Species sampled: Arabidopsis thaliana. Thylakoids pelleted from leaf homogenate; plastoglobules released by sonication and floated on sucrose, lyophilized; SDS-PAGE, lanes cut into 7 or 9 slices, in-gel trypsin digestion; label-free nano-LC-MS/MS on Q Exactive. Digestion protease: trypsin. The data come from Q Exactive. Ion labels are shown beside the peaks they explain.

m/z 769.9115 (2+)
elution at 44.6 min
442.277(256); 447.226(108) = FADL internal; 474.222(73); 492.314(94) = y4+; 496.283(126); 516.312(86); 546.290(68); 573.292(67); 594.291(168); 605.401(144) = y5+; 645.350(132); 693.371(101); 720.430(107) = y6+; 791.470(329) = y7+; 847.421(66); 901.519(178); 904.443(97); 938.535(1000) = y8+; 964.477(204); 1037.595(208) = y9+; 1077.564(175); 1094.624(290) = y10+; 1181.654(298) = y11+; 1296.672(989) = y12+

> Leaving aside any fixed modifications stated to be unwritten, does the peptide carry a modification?
No, none to report.

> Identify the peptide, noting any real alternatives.
LEDSGVFADLFVVK
Est. probability: 99%